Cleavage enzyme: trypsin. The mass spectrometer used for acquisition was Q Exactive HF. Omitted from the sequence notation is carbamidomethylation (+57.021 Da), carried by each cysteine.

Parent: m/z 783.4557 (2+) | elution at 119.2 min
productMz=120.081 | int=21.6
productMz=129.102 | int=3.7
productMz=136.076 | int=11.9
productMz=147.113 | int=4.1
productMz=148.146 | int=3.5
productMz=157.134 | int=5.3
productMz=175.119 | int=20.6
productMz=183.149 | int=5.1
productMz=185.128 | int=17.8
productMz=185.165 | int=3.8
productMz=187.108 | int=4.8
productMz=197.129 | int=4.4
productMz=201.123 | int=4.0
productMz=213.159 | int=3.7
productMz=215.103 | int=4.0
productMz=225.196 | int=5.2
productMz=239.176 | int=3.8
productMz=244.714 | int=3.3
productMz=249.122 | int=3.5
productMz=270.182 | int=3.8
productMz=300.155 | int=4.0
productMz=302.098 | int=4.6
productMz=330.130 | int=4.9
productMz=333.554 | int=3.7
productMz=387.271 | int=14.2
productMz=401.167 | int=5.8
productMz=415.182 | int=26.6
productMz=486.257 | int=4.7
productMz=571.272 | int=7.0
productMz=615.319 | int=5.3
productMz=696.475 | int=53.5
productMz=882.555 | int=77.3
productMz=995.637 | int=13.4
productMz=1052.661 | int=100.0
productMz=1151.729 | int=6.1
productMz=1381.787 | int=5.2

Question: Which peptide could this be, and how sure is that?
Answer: LADDVGIWPLVVIR
Match probability: 0.99

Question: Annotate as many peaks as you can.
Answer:
  157.134 a2
  175.119 y1
  185.128 b2
  185.165 int. LV-28
  187.108 int. DV-28
  213.159 int. LV
  215.103 int. DV
  270.182 int. VGI
  300.155 b3
  302.098 int. ADD
  330.130 int. DDV
  387.271 y3
  401.167 int. ADDV
  415.182 b4
  571.272 b6
  696.475 y6
  882.555 y7
  995.637 y8
  1052.661 y9
  1151.729 y10
  1381.787 y12

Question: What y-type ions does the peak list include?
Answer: y1, y3, y6, y7, y8, y9, y10 and y12.

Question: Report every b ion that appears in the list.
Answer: b2, b3, b4 and b6.